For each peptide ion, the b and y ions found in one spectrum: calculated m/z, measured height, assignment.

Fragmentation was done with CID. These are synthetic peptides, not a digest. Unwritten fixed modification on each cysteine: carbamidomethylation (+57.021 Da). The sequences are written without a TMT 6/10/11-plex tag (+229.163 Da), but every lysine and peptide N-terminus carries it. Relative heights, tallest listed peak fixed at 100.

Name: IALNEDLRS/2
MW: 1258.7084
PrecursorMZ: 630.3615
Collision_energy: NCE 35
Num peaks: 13
343.254 6 b1+
375.235 73 y3+
414.291 5 b2+
490.262 4 y4+
527.375 5 b3+
577.840 15 b8++
641.418 3 b4+
733.348 2 y6+
770.461 6 b5+
846.432 3 y7+
885.488 100 b6+
917.469 10 y8+
998.572 2 b7+

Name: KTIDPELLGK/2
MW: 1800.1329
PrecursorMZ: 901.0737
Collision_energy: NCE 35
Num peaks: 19
376.276 7 y1+
433.297 7 y2+
546.381 5 y3+
571.845 1 b6++
587.428 8 b1+
628.387 1 b7++
659.465 8 y4+
688.476 4 b2+
788.508 1 y5+
801.560 5 b3+
885.561 100 y6+
916.587 99 b4+
1000.588 3 y7+
1113.672 2 y8+
1142.682 4 b6+
1214.719 4 y9+
1255.766 3 b7+
1368.850 4 b8+
1425.872 1 b9+

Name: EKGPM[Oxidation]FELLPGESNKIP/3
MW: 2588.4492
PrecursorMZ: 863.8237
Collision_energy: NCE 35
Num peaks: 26
509.294 1 b5++
535.806 10 y8++
582.828 2 b6++
586.413 2 y3+
592.348 2 y9++
647.349 18 b7++
700.456 2 y4+
703.891 55 b8++
716.471 1 b2+
760.433 100 b9++
773.492 1 b3+
786.945 1 y12++
787.488 16 y5+
808.960 2 b10++
837.470 2 b11++
870.545 1 b4+
901.992 5 b12++
916.530 1 y6+
945.508 1 b13++
973.552 4 y7+
1002.529 2 b14++
1070.604 56 y8+
1183.688 4 y9+
1296.772 1 y10+
1406.775 2 b8+
1519.859 8 b9+

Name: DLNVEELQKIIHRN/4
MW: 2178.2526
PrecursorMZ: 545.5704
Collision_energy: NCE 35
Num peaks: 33
213.614 2 y3++
270.156 3 y4++
289.162 4 y2+
326.698 3 y5++
337.220 2 y6+++
345.197 5 b1+
379.907 3 y7+++
417.601 17 y8+++
426.221 37 y3+
458.281 11 b2+
460.616 15 y9+++
503.630 25 y10+++
505.327 37 y6++
536.653 11 y11+++
539.305 18 y4+
569.356 88 y7++
572.324 69 b3+
574.667 5 y12+++
612.362 1 y13+++
625.898 65 y8++
631.040 7 b12+++
652.389 31 y5+
671.393 58 b4+
683.074 18 b13+++
690.420 100 y9++
754.941 59 y10++
764.443 36 b9++
800.435 22 b5+
804.475 5 y11++
820.985 18 b10++
877.527 5 b11++
929.478 43 b6+
1042.562 3 b7+

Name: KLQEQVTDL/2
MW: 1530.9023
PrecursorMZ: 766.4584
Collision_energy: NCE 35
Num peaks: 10
479.310 11 b4++
543.340 44 b5++
587.428 5 b1+
592.874 46 b6++
643.398 21 b7++
700.512 100 b2+
828.571 4 b3+
957.613 4 b4+
1085.672 4 b5+
1184.740 3 b6+

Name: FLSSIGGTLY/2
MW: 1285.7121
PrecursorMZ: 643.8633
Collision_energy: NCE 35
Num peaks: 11
295.165 33 y2+
490.323 22 b2+
510.256 33 y5+
577.355 22 b3+
623.340 11 y6+
664.387 11 b4+
777.471 78 b5+
834.492 11 b6+
891.514 11 b7+
992.561 100 b8+
1105.646 11 b9+

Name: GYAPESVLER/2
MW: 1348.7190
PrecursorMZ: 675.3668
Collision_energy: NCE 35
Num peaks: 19
287.192 24 b1+
304.162 2 y2+
415.224 2 y7++
417.246 10 y3+
450.255 55 b2+
516.314 7 y4+
521.292 87 b3+
532.275 1 y9++
603.346 100 y5+
618.345 15 b4+
732.389 8 y6+
747.387 84 b5+
829.441 80 y7+
834.419 33 b6+
900.479 50 y8+
933.488 55 b7+
1046.572 35 b8+
1063.542 19 y9+
1175.615 78 b9+

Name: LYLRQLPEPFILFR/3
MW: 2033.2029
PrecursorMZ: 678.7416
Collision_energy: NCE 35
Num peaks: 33
322.187 2 y2+
343.254 8 b1+
388.255 32 b4++
396.742 6 y6++
435.271 4 y3+
452.284 17 b5++
506.318 12 b2+
508.826 17 b6++
509.790 2 y8++
548.355 6 y4+
557.353 8 b7++
566.332 2 y9++
619.402 13 b3+
621.874 100 b8++
630.361 1 y10++
670.400 3 b9++
695.424 4 y5+
708.411 4 y11++
743.935 67 b10++
764.954 7 y12++
775.503 6 b4+
792.477 79 y6+
800.477 74 b11++
846.485 23 y13++
857.019 68 b12++
903.561 19 b5+
921.519 6 y7+
930.553 28 b13++
1016.645 5 b6+
1018.572 47 y8+
1131.656 7 y9+
1242.741 6 b8+
1259.715 6 y10+

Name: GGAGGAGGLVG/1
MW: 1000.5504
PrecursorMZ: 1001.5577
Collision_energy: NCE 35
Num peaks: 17
287.192 3 b1+
344.213 15 b2+
345.213 14 y4+
402.235 12 y5+
415.250 4 b3+
472.272 53 b4+
473.272 53 y6+
529.293 48 b5+
530.293 46 y7+
587.315 13 y8+
600.330 77 b6+
657.352 92 b7+
658.352 100 y9+
714.373 4 b8+
715.373 9 y10+
827.457 11 b9+
926.526 16 b10+

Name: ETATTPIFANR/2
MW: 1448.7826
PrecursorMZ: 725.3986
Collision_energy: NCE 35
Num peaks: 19
289.162 3 y2+
359.213 46 b1+
360.199 6 y3+
460.260 31 b2+
507.267 13 y4+
531.298 34 b3+
620.352 3 y5+
632.345 37 b4+
717.404 61 y6+
733.393 45 b5+
818.452 31 y7+
830.446 3 b6+
919.500 55 y8+
943.530 62 b7+
990.537 51 y9+
1090.598 27 b8+
1091.584 100 y10+
1161.635 18 b9+
1275.678 25 b10+

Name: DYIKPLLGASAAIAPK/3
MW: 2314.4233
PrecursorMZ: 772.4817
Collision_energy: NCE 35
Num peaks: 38
329.228 1 y4++
345.197 26 b1+
376.276 45 y1+
400.266 2 y6++
443.782 2 y7++
473.328 81 y2+
489.805 18 b4++
507.811 2 y9++
508.260 6 b2+
538.331 3 b5++
544.366 44 y3+
564.353 1 y10++
594.873 18 b6++
621.345 7 b3+
651.415 38 b7++
657.450 35 y4+
669.421 5 y12++
679.926 30 b8++
715.445 55 b9++
728.487 35 y5+
758.961 32 b10++
794.479 64 b11++
799.524 18 y6+
829.998 87 b12++
848.050 11 y13++
886.556 100 y7+
904.592 13 y14++
922.058 70 b14++
957.593 14 y8+
970.585 12 b15++
978.602 19 b4+
986.124 29 y15++
1014.615 15 y9+
1127.699 4 y10+
1188.739 2 b6+
1301.823 3 b7+
1337.835 4 y12+
1429.882 2 b9+

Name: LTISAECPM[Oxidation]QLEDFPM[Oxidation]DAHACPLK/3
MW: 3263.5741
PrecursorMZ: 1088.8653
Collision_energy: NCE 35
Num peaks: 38
376.276 36 y1+
444.302 9 b2+
477.773 18 y6++
489.360 18 y2+
513.292 36 y7++
557.386 18 b3+
570.805 36 y8++
586.413 82 y3+
644.418 18 b4+
692.849 100 y10++
715.455 27 b5+
746.443 91 y4+
766.384 100 y11++
817.480 73 y5+
823.897 27 y12++
844.498 55 b6+
888.418 9 y13++
944.960 18 y14++
954.539 36 y6+
1004.528 100 b7+
1025.576 45 y7+
1131.034 27 y17++
1140.603 9 y8+
1211.049 18 y18++
1224.558 18 b19++
1260.076 45 b20++
1275.570 18 y19++
1311.089 9 y20++
1340.092 55 b21++
1354.605 9 y21++
1384.691 45 y10+
1445.160 27 b23++
1461.671 27 y23++
1489.759 18 b11+
1618.802 9 b12+
1733.829 73 b13+
1775.829 9 y13+
1880.897 27 b14+